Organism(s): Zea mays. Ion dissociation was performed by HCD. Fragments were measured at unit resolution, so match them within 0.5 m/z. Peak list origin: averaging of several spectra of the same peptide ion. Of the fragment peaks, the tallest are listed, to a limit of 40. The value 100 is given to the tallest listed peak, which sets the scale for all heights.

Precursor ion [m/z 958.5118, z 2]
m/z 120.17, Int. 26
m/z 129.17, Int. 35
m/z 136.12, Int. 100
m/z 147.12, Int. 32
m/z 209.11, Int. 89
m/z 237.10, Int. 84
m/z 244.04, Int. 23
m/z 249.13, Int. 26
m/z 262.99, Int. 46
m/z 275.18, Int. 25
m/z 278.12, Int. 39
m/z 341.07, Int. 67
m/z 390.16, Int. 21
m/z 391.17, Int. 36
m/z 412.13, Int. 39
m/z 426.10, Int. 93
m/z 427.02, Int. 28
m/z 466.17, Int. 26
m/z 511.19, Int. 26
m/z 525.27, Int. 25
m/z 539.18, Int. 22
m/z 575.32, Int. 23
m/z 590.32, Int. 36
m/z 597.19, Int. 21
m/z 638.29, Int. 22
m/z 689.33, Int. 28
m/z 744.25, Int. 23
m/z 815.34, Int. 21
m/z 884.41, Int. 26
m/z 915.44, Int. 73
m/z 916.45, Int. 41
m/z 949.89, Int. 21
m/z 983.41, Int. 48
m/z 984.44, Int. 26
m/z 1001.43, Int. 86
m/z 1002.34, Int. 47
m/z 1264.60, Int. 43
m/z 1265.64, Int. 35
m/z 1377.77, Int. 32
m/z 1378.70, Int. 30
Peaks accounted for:
147.12	y1
275.18	y2
390.16	y3
590.32	y5
689.33	y6
1264.60	y11
1377.77	y12
262.99	b2
426.10	b3
539.18	b4
511.19	a4
136.12	imm. Y
427.02	b3 iso1
1265.64	y11 iso1
1378.70	y12 iso1
Interpretation: FDYILTQQAFVTVDKK [very high, 99%]
Mods: none
Elemental formula: C90H138N20O26
Theoretical neutral mass: 1915.0091 Da
Intensity explained: 38%
Order not shown by the fragments: F1-D2, T6-F10, T12-V13